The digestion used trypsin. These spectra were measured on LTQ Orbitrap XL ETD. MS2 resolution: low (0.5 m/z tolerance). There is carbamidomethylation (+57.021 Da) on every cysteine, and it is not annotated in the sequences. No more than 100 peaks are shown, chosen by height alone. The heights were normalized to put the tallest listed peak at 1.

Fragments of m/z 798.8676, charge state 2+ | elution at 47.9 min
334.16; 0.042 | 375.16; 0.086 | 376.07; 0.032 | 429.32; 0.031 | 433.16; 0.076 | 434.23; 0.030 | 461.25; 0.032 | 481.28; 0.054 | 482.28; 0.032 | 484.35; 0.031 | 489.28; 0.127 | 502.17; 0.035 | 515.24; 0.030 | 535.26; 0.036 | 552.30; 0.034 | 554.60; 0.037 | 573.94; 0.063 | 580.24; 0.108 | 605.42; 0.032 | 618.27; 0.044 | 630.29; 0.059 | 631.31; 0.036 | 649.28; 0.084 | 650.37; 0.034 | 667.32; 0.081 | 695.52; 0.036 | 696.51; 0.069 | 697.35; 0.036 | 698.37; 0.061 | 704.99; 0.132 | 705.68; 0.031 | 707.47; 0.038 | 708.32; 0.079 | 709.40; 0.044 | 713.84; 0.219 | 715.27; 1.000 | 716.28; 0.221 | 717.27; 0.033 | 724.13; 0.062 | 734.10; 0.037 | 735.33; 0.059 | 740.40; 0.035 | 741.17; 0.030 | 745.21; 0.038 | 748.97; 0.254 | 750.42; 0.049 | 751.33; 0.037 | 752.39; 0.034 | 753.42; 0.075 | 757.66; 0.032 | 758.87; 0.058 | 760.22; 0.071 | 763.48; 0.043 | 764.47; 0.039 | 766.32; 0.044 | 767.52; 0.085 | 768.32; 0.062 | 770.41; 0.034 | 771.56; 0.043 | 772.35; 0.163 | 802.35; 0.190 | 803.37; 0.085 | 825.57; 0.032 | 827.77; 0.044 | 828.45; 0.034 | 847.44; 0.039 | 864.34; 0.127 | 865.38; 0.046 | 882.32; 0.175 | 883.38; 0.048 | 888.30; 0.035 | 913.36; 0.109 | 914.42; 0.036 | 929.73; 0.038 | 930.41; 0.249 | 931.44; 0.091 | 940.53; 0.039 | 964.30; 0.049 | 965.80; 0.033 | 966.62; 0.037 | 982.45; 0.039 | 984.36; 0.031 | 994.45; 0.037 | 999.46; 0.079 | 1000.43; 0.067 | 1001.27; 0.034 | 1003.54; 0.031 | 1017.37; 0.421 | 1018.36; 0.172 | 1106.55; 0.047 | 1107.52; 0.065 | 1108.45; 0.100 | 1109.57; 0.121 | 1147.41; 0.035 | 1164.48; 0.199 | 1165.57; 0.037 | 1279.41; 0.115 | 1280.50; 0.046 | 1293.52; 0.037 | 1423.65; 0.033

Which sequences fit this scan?
VAFDFSQSPENAER
Conf.: firm
Runners-up: nothing close

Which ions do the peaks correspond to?
375.16 y3, 376.07 y3 13C, 433.16 b4, 434.23 b4 13C, 489.28 y4, 552.30 a5, 580.24 b5, 618.27 y5, 649.28 b6-H2O, 650.37 b6-H2O 13C, 667.32 b6, 698.37 y6-NH3, 704.99 y12-H2O++, 713.84 y12++, 715.27 y6, 716.28 y6 13C, 802.35 y7, 803.37 y7 13C, 864.34 b8-H2O, 882.32 b8, 883.38 b8 13C, 913.36 y8-NH3, 914.42 y8-NH3 13C, 930.41 y8, 931.44 y8 13C, 999.46 y9-H2O, 1017.37 y9, 1018.36 y9 13C, 1108.45 b10, 1164.48 y10, 1165.57 y10 13C, 1279.41 y11, 1280.50 y11 13C, 1293.52 b12

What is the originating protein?
CHAT domain-containing protein (TCDM_07956, V5D9G5), residues 1011 to 1024.

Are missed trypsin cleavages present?
The peptide contains none.

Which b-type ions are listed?
b4, b5, b6, b8, b10 and b12.